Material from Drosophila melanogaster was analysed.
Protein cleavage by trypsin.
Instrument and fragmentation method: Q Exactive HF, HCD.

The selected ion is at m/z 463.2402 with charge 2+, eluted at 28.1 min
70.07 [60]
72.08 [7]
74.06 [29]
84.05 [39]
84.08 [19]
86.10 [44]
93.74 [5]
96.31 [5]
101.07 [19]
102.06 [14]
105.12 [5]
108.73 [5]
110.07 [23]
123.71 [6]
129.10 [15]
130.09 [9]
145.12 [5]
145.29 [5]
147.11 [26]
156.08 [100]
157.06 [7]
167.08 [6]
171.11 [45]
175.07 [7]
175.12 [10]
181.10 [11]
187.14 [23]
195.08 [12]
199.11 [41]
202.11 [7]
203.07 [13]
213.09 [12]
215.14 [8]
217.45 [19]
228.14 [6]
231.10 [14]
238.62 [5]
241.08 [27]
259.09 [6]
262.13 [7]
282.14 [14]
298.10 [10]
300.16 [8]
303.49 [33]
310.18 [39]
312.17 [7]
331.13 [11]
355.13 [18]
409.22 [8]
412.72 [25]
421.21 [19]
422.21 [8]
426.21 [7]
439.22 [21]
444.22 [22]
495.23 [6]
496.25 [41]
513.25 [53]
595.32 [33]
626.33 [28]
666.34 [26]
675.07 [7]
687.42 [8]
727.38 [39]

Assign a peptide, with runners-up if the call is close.
TPTISNGVH [almost certain]

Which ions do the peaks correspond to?
156.08: y1+
312.17: y3+
426.21: y4+
513.25: y5+
626.33: y6+
727.38: y7+
412.72: y8++
199.11: b2+
300.16: b3+
495.23: y5-H2O+
181.10: b2-H2O+
282.14: b3-H2O+
74.06: a1+
171.11: a2+
187.14: TI-CO internal
215.14: TI internal
70.07: immonium P
72.08: immonium V
86.10: immonium L/I
110.07: immonium H

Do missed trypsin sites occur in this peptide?
Zero.